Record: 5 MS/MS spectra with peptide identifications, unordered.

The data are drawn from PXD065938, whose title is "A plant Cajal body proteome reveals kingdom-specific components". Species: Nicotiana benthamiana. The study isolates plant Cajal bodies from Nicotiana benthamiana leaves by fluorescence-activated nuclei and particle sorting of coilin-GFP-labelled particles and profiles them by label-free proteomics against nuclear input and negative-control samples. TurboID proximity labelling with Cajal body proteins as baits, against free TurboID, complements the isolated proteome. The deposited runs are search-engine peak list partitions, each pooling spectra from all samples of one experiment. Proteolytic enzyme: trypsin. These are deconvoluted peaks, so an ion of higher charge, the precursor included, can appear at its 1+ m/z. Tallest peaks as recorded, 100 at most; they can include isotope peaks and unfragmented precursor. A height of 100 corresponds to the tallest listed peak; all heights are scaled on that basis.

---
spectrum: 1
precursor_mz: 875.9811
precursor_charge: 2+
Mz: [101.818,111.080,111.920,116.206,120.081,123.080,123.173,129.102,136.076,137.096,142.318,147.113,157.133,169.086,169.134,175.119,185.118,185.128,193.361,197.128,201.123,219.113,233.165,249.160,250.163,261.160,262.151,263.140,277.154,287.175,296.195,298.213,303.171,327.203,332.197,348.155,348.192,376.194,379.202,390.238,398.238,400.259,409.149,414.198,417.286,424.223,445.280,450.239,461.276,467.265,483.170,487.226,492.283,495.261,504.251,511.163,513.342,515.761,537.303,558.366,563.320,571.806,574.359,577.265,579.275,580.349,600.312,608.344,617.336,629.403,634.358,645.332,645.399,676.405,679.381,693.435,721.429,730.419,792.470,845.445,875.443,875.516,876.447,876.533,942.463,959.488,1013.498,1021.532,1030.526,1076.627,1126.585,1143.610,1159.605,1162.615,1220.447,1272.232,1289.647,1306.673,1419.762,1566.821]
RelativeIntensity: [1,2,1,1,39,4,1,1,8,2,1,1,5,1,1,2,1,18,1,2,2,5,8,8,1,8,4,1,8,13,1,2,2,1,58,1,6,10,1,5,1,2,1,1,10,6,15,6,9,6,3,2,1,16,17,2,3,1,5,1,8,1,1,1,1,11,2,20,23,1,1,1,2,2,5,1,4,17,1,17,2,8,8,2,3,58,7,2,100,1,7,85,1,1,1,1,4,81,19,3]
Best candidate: LAFLYLANDILQNSR [99%]
Theoretical neutral mass: 1749.9414 Da
Precursor mass error: +3.6 ppm
Assignments: F immonium 120.081; Y immonium 136.076; a2 157.133; y1 175.119; b2 185.128; int. AF 219.113; int. FL-CO 233.165; int. LY-CO 249.160; int. LY-CO isotope 250.163; int. FL 261.160; y2 262.151; int. LY 277.154; b3 332.197; int. YLA 348.192; y3 376.194; int. LYL 390.238; int. LAND 414.198; a4 417.286; int. FLY 424.223; b4 445.280; int. LYLA 461.276; y4-NH3 487.226; int. AFLY 495.261; y4 504.251; int. FLYL 537.303; a5 580.349; y5-NH3 600.312; b5 608.344; y5 617.336; y11-NH3^2 645.332; a6 693.435; b6 721.429; y6 730.419; b7 792.470; y7 845.445; y8-NH3 942.463; y8 959.488; y9-NH3 1013.498; b9 1021.532; y9 1030.526; y10-NH3 1126.585; y10 1143.610; y11-NH3 1289.647; y11 1306.673; y12 1419.762; y13 1566.821

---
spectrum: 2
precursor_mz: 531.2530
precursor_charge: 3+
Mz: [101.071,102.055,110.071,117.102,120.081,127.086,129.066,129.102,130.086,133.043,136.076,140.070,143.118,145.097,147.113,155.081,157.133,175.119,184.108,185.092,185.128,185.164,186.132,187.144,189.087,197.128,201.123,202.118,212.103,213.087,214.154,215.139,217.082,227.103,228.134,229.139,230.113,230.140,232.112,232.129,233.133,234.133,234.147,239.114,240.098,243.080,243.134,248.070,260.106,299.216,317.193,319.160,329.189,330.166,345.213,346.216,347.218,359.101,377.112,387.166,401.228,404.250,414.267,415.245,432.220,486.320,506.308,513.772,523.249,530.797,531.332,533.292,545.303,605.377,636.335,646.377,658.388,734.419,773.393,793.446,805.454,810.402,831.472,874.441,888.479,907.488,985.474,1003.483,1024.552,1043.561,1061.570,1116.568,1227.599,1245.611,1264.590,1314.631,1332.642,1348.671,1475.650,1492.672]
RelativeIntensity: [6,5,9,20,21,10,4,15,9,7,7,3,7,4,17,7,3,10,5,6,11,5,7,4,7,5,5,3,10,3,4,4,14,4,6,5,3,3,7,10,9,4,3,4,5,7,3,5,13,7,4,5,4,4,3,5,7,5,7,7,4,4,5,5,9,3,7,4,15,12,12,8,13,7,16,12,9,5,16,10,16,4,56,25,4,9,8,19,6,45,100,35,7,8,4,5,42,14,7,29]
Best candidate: VC(cam)SELETHLGFGDK [99%]
Theoretical neutral mass: 1590.7348 Da
Precursor mass error: +1.5 ppm
Assignments: E immonium 102.055; H immonium 110.071; F immonium 120.081; y1-H2O 129.102; y1-NH3 130.086; C(cam) immonium 133.043; y1 147.113; a2 232.112; b2 260.106; y3 319.160; int. SEL 330.166; int. C(cam)SE-H2O 359.101; int. C(cam)SE 377.112; y5 523.249; y6 636.335; y7 773.393; y8 874.441; y9-H2O 985.474; y9 1003.483; y10 1116.568; y11-H2O 1227.599; y11 1245.611; y12-H2O 1314.631; y12 1332.642; y13-NH3 1475.650; y13 1492.672

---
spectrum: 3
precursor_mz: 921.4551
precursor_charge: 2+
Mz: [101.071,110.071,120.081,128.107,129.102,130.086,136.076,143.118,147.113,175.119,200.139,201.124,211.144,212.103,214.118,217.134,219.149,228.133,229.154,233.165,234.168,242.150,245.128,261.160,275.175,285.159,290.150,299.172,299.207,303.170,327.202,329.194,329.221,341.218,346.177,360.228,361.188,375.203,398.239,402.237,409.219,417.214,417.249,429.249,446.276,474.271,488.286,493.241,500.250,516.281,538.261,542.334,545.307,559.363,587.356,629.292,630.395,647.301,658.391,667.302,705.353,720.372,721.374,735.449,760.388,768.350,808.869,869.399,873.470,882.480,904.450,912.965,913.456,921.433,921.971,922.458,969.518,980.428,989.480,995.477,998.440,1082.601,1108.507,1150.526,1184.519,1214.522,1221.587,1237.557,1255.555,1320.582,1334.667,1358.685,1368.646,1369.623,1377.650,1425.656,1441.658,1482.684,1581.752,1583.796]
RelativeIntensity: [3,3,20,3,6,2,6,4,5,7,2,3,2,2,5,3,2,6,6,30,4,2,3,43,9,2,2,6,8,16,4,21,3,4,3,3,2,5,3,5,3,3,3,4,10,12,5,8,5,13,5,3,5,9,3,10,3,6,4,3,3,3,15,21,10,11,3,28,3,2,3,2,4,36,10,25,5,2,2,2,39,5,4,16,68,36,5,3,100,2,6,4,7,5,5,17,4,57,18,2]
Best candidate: LFVGGIAWETTEESFR [99%]
Theoretical neutral mass: 1840.8996 Da
Precursor mass error: -2.1 ppm
Assignments: F immonium 120.081; y1 175.119; int. VGG 214.118; int. GGI 228.133; a2 233.165; a2 isotope 234.168; int. GIA 242.150; b2 261.160; int. GGIA 299.172; int. VGGI 327.202; b3 360.228; int. FVGG 361.188; y3 409.219; b4 417.249; a5 446.276; b5 474.271; int. IAWE 500.250; y4 538.261; a6 559.363; b6 587.356; a7 630.395; b7 658.391; y5 667.302; y6 768.350; y7 869.399; y8-H2O 980.428; y8 998.440; y9 1184.519; y10-H2O 1237.557; y10 1255.555; y11 1368.646; y12 1425.656; y13 1482.684; y14 1581.752

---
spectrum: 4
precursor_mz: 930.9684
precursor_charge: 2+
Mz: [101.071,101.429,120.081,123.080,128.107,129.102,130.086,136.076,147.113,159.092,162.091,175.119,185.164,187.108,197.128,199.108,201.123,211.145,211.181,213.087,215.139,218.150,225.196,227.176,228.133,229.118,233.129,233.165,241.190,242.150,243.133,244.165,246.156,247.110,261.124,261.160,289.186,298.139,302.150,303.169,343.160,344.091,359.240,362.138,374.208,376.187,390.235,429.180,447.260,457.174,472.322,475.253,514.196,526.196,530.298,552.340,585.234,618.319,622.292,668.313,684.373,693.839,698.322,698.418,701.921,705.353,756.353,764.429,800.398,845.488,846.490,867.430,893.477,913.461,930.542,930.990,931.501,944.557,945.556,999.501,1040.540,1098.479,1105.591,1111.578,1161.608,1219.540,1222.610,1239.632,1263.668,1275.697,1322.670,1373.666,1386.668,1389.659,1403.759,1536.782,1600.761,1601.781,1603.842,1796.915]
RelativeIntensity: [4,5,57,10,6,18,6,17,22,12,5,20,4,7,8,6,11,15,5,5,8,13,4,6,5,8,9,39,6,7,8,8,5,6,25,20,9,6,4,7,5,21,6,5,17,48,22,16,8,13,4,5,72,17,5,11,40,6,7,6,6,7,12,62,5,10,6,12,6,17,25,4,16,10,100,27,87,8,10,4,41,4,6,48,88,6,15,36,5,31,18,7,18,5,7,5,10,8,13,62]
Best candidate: FIDVM(ox)QAFENFITAAK [90%]
Theoretical neutral mass: 1859.9128 Da
Precursor mass error: +5.1 ppm
Assignments: Q immonium 101.071; F immonium 120.081; y1-H2O 129.102; y1-NH3 130.086; y1 147.113; y2-NH3 201.123; y2 218.150; a2 233.165; b2 261.160; y3 289.186; int. DVM(ox) 362.138; b3 376.187; y4 390.235; a4 447.260; b4 475.253; b5 622.292; y12^2 693.839; y7 764.429; y8 893.477; y9 1040.540; y10 1111.578; y11-NH3 1222.610; y11 1239.632; y12-CH4SO 1322.670; y12 1386.668; y14 1600.761

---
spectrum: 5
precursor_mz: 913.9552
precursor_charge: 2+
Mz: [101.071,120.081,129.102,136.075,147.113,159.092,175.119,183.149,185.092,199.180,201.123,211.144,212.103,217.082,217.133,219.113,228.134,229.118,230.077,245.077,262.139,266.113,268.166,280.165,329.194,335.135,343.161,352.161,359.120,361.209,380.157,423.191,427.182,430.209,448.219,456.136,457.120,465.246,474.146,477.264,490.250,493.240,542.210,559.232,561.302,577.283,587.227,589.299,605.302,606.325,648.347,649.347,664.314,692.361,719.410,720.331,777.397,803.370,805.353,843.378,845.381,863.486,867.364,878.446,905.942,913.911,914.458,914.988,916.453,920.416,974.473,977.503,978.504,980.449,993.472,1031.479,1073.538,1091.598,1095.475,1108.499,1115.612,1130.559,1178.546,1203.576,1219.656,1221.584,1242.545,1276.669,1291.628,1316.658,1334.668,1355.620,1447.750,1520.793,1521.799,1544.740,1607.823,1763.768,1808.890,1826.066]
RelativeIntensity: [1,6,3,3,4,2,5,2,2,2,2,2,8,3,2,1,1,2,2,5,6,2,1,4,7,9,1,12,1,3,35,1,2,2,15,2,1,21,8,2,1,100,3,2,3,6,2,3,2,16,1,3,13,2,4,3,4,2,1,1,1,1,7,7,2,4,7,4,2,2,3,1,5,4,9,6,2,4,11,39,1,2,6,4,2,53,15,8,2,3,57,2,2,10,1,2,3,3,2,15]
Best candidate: (pyro)-QGPNILLDDTLSSEVDK [99%]
Theoretical neutral mass: 1825.8945 Da
Precursor mass error: +0.7 ppm
Assignments: Q immonium 101.071; y1-H2O 129.102; y1 147.113; int. LS 201.123; int. PN 212.103; int. DT 217.082; int. NI 228.134; int. LD 229.118; y2 262.139; b3 266.113; a4 352.161; y3 361.209; b4 380.157; a5 465.246; y4 490.250; b5 493.240; y5 577.283; b6-NH3 589.299; b6 606.325; y6 664.314; b7 719.410; y7 777.397; y8 878.446; y9 993.472; y10 1108.499; y11-H2O 1203.576; y11 1221.584; y12-H2O 1316.658; y12 1334.668; y13 1447.750